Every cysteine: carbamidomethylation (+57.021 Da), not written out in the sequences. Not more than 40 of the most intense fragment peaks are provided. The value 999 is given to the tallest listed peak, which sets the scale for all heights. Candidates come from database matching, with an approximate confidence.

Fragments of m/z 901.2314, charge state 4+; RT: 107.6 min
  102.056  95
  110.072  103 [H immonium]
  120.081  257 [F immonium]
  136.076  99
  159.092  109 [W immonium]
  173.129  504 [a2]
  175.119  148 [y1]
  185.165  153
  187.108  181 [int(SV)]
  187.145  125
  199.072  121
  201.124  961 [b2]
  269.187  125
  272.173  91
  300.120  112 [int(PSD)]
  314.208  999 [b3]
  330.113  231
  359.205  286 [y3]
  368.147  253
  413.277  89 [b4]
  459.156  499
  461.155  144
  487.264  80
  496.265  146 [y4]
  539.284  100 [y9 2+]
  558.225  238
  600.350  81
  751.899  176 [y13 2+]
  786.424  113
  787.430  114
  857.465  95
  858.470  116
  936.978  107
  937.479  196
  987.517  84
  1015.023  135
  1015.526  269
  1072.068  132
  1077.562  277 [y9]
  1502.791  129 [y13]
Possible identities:
1. SLLVPSDFLSVHLSWLSAFPLSQPFSLHHPSR | 90%
Mods: none; Molecular formula: C170H253N43O44; Calculated monoisotopic mass: 3600.8882 Da; Precursor error: +2.3 ppm; Matched intensity: 55%; Backbone bonds with an ion: 8 of 31; Neutral mass: 3600.896 Da

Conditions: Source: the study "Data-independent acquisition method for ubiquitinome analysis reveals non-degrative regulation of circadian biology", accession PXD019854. Sample organism: Homo sapiens. Conditions of this sample: strain: U2OS; material: cells; treatment: MG132 (proteasome inhibitor); dose: 10 µM; time: 4 h; medium: DMEM with 10% fetal bovine serum; extract: diGly (K-ε-GG) antibody enrichment; fraction: pool P2. Proteins were subjected to digestion with trypsin. Data were collected with HCD fragmentation on Q Exactive.